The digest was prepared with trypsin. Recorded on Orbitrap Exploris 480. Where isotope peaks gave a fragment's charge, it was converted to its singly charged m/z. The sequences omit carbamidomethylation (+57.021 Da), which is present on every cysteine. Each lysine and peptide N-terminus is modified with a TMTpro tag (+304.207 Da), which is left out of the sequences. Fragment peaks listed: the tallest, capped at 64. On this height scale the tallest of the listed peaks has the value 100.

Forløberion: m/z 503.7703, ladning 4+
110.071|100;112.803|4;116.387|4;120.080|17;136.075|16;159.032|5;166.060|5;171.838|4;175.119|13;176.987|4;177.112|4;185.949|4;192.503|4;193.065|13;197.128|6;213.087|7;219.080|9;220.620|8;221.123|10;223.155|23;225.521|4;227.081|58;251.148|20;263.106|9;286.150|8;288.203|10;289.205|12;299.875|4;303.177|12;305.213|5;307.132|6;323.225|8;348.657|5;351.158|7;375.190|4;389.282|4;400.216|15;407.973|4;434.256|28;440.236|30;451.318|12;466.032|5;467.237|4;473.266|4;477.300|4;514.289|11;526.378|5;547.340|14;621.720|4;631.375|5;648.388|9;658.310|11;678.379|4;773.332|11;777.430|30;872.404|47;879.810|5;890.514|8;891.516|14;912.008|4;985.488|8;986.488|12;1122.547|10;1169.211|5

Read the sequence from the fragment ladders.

The neutral mass of the precursor (m/z 503.7703, 4+) is 2011.052 Da.

The y ladder begins at 19.018 (water plus a proton) and is read from the C-terminus:
y1 175.119: +156.101 = R
y2 303.177: +128.058 = Q
y3 440.236: +137.059 = H
y5 658.310: +218.074 = tentatively A + M(+15.99), or M + S, order unknown
y6 773.332: +115.022 = D
y7 872.404: +99.072 = V
y8 985.488: +113.084 = L/I
y9 1122.547: +137.059 = H
Gap from the last y ion to MH+: 889.51 = a gap, not read here

b-ion series, N-terminus onward, starting at 1.007 (a proton):
b1 434.256: +433.249 = E with the terminal +304.21
b2 547.340: +113.084 = L/I
b3 648.388: +101.048 = T
b4 777.430: +129.042 = E
b5 890.514: +113.084 = L/I

Partial sequence: ELTELHLVD{218.074}HQR. Read L as L or I.

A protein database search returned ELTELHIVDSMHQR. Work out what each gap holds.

- SM: calculated 218.073, observed 218.074
The peptide's calculated mass is 2011.048 Da.

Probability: 0.99
Peak identities: immonium H 110.071, y1+ 175.119, internal-SM 219.080, y3++ 220.620, internal-LH-CO 223.155, internal-LH 251.148, y2-NH3+ 286.150, y2+ 303.177, whole tag 305.213, b1+ 434.256, y3+ 440.236, b6++ 514.289, b2+ 547.340, b3+ 648.388, y5+ 658.310, y6+ 773.332, b4+ 777.430, y7+ 872.404, b5+ 890.514, y8+ 985.488, y9+ 1122.547